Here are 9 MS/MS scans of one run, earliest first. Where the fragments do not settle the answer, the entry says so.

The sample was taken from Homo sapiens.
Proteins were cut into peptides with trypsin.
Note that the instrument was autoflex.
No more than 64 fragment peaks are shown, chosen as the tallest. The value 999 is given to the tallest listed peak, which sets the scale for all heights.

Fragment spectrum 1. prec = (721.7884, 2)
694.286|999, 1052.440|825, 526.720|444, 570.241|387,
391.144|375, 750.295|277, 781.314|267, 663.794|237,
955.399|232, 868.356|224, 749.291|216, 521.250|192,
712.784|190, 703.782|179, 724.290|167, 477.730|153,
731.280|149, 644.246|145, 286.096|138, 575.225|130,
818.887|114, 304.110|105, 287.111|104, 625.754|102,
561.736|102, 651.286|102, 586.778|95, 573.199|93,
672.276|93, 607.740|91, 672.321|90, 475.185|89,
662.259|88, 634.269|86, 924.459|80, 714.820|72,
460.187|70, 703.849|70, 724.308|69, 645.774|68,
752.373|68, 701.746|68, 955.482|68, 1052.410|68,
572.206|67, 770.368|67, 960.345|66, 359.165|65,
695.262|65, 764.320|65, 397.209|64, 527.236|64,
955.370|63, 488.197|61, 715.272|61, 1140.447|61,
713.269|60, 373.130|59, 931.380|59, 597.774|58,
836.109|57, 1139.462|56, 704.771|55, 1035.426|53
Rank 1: SSESPSSSPSS[Phospho]PAR
How sure: 80%
Competing matches: SSESPSSSPS[Phospho]SPAR, probability 10%
Ions assigned for the leading candidate: 304.110: b3, 373.130: b4-H2O, 391.144: b4, 477.730: y10-H3PO4^2, 488.197: b5, 521.250: y11-H3PO4^2, 526.720: y10^2, 561.736: y11-NH3^2, 570.241: y11^2, 575.225: b6, 625.754: y12-H2O^2, 644.246: b7-H2O, 662.259: b7, 694.286: y6, 712.784: p-H2O^2, 713.269: p-NH3^2, 731.280: b8-H2O, 749.291: b8, 770.368: y8-H3PO4, 781.314: y7, 868.356: y8, 955.399: y9, 1035.426: y10-NH3, 1052.440: y10, 1139.462: y11

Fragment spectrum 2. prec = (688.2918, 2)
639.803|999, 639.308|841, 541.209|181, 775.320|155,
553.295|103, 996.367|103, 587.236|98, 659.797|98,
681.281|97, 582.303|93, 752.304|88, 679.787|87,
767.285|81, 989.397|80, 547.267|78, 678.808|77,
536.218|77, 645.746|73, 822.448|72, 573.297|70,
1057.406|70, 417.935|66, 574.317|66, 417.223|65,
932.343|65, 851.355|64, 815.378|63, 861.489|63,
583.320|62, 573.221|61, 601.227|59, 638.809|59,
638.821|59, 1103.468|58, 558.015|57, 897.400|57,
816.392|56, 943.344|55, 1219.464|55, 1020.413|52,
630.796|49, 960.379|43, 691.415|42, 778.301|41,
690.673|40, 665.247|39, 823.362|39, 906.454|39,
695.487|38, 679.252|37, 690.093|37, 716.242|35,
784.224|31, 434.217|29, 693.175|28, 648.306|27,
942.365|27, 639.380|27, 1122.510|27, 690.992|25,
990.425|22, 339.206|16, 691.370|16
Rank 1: YNRS[Phospho]DIMPSGR
How sure: 95%
Competing matches: n/a
Ions assigned: 434.217: b3, 547.267: y5, 601.227: b10^2, 639.308: p-H3PO4^2, 679.787: p-NH3^2, 716.242: b5, 942.365: y8, 943.344: b7-NH3, 960.379: b7, 1057.406: b8

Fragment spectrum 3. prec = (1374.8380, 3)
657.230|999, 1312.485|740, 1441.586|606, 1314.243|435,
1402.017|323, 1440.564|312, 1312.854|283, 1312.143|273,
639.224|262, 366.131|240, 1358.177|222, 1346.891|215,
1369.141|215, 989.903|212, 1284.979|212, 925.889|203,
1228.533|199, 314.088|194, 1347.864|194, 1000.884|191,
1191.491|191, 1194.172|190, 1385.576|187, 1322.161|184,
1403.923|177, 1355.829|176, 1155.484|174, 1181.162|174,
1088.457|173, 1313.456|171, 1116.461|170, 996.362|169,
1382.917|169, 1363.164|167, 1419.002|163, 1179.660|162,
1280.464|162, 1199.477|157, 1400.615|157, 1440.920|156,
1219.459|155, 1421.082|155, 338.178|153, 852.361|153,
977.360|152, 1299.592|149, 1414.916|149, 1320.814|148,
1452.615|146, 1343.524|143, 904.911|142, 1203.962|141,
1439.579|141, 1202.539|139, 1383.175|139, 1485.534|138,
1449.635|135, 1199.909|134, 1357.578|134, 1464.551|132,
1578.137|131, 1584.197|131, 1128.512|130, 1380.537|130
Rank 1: TSPGTSSAYTSDS[Phospho]PGSYHNEEDEEEDGGEEGMDEQYR
How sure: 25%
Competing matches: TSPGTSSAYTSDSPGS[Phospho]YHNEEDEEEDGGEEGMDEQYR, probability 10%; TS[Phospho]PGTSSAYTSDSPGSYHNEEDEEEDGGEEGMDEQYR, probability 5%
Ions assigned for the leading candidate: 338.178: y2, 852.361: b9, 1155.484: b12, 1280.464: y21^2, 1312.143: y35^3, 1312.485: y35^3 M+1, 1369.141: p-NH3^3

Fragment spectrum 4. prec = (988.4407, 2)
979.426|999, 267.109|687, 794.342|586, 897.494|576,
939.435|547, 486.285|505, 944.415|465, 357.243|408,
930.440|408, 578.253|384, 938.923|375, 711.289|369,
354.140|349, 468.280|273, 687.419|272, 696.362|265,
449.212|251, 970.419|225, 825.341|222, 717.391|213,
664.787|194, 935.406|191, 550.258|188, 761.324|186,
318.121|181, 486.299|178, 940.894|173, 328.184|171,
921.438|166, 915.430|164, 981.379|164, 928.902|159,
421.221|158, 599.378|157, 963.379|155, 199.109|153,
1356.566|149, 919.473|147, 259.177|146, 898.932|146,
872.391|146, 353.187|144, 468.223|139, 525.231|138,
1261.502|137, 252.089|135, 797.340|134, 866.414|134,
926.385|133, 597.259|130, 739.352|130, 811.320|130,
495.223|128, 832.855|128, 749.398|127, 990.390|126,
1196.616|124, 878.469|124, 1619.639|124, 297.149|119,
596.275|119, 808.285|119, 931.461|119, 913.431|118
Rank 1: EHSLEDNSS[Phospho]PNSLEPLK
How sure: 70%
Competing matches: EHSLEDNS[Phospho]SPNSLEPLK, probability 25%
Ions assigned for the leading candidate: 267.109: b2, 354.140: b3, 357.243: y3, 449.212: b4-H2O, 468.280: y4-H2O, 486.285: y4, 578.253: b5-H2O, 596.275: b5, 599.378: y5, 711.289: b6, 761.324: b14-H3PO4^2, 797.340: a7, 825.341: b7, 897.494: y8, 939.435: p-H3PO4^2, 979.426: p-H2O^2, 981.379: b9-H3PO4, 1619.639: b14

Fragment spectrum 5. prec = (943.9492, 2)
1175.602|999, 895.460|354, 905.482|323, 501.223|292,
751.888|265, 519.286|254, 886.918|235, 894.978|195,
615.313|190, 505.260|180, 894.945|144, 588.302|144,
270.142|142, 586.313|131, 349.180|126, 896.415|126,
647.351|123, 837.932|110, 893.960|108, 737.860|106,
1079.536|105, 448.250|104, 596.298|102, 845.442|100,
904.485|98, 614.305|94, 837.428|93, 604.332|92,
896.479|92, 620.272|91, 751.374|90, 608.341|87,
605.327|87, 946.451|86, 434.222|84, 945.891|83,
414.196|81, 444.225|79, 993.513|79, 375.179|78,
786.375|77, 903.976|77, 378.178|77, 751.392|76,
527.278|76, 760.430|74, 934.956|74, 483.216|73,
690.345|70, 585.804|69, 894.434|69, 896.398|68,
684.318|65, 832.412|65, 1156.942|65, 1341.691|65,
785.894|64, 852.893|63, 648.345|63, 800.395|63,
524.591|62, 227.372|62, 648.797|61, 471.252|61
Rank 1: SSISGS[Phospho]LPSSGSLQAVSSR
How sure: 55%
Competing matches: SSIS[Phospho]GSLPSSGSLQAVSSR, probability 20%; S[Phospho]SISGSLPSSGSLQAVSSR, probability 15%; SS[Phospho]ISGSLPSSGSLQAVSSR, probability 5%
Ions assigned for the leading candidate: 270.142: b3-H2O, 349.180: y3, 414.196: b5-H2O, 444.225: y9-NH3^2, 448.250: y4, 501.223: b6-H3PO4, 519.286: y5, 588.302: y12^2, 614.305: b7-H3PO4, 647.351: y6, 751.392: y16-H3PO4^2, 760.430: y7, 894.945: p-H3PO4^2, 904.485: y9, 1175.602: y12

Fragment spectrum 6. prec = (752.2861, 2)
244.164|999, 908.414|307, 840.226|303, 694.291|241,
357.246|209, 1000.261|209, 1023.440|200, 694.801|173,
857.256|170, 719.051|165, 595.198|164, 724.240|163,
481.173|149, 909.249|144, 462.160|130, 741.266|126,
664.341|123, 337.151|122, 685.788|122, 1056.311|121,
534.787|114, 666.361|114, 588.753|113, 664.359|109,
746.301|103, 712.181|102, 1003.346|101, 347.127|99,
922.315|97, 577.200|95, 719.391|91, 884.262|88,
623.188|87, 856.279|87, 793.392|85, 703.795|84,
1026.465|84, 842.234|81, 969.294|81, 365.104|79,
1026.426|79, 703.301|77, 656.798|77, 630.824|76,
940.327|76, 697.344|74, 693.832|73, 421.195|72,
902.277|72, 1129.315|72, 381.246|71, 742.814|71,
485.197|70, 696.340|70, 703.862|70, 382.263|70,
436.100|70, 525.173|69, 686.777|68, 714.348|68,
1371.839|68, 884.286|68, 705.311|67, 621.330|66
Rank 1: [Gln->pyro-Glu]-QTS[Phospho]TDDEC[Carbamidomethyl]FIPK
How sure: 45%
Competing matches: [Gln->pyro-Glu]-QT[Phospho]STDDEC[Carbamidomethyl]FIPK, probability 35%; [Gln->pyro-Glu]-QTST[Phospho]DDEC[Carbamidomethyl]FIPK, probability 15%
Ions assigned for the leading candidate: 244.164: y2, 357.246: y3, 664.341: y5, 703.301: p-H3PO4^2, 793.392: y6, 840.226: b7, 902.277: b8-H3PO4, 908.414: y7, 1000.261: b8, 1023.440: y8, 1129.315: b9-H2O

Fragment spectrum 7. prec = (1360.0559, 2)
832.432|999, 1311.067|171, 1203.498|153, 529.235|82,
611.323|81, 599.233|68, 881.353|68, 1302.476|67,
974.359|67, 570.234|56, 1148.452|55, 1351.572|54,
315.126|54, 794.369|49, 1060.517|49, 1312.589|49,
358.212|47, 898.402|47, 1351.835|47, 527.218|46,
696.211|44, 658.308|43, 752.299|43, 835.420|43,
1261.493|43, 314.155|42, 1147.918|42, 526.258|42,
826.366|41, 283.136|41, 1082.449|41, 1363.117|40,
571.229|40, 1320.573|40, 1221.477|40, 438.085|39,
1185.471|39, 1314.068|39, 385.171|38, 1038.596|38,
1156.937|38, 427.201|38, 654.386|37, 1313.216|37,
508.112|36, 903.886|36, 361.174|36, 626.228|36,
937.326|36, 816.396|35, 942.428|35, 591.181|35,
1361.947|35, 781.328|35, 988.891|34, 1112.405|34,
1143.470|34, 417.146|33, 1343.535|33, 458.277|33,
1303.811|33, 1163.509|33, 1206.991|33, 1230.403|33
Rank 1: AQDS[Phospho]VGRSDNEMC[Carbamidomethyl]ELDPGQFIDR
How sure: 30%
Competing matches: AQDSVGRS[Phospho]DNEMC[Carbamidomethyl]ELDPGQFIDR, probability 30%
Ions assigned for the leading candidate: 315.126: b3, 832.432: y7, 881.353: b8, 898.402: b9-H3PO4, 1206.991: b21-NH3^2, 1221.477: b11-H2O, 1311.067: p-H3PO4^2, 1351.572: p-NH3^2

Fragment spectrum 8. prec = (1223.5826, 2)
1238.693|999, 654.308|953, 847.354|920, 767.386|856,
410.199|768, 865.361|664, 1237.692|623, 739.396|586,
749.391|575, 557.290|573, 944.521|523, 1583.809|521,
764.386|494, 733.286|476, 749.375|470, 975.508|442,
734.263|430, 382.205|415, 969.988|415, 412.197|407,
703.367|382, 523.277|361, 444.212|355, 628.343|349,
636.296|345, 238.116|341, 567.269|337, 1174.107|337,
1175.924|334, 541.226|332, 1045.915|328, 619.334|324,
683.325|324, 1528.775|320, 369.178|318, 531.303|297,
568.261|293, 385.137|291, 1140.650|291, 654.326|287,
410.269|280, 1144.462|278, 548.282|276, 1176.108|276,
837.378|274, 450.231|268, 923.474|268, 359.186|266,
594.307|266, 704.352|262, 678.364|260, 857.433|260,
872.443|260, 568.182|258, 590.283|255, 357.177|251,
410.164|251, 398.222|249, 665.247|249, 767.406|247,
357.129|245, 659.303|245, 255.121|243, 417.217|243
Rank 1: LSES[Phospho]PASLPSC[Carbamidomethyl]PPVETALINQR
How sure: 70%
Competing matches: LS[Phospho]ESPASLPSC[Carbamidomethyl]PPVETALINQR, probability 20%
Ions assigned for the leading candidate: 417.217: y3, 567.269: b6-H3PO4, 654.308: b7-H3PO4, 665.247: b6, 734.263: b7-H2O, 767.386: b8-H3PO4, 837.378: a8, 847.354: b8-H2O, 865.361: b8, 944.521: y8, 975.508: y18^2, 1140.650: y10, 1237.692: y11

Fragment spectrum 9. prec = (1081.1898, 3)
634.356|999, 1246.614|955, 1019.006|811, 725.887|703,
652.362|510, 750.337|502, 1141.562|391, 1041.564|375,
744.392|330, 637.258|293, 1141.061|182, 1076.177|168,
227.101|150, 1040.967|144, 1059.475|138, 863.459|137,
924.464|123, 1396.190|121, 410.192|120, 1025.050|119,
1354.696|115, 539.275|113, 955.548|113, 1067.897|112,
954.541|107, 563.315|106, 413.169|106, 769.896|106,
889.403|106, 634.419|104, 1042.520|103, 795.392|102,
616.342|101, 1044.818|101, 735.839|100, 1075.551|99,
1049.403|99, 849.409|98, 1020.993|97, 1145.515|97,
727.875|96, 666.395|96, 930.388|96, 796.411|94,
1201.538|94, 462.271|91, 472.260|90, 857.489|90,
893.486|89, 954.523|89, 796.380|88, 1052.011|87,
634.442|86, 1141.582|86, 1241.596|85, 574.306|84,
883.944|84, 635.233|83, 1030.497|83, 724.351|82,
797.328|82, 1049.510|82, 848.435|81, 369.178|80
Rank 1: ATS[Phospho]LPSIPNPFPELC[Carbamidomethyl]SPPSQSPILGGPSSAR
How sure: 60%
Competing matches: AT[Phospho]SLPSIPNPFPELC[Carbamidomethyl]SPPSQSPILGGPSSAR, probability 15%; ATSLPS[Phospho]IPNPFPELC[Carbamidomethyl]SPPSQSPILGGPSSAR, probability 15%
Ions assigned for the leading candidate: 227.101: int. PE, 369.178: int. SPPS, 539.275: b6-H3PO4, 637.258: b6, 652.362: b7-H3PO4, 725.887: y15^2, 744.392: y8, 750.337: b7, 849.409: y17^2, 857.489: y9, 863.459: b9-H3PO4, 954.541: y10, 955.548: y10 M+1, 1019.006: y20^2, 1041.564: y11, 1141.061: y22^2, 1141.562: y22^2 M+1, 1246.614: y24^2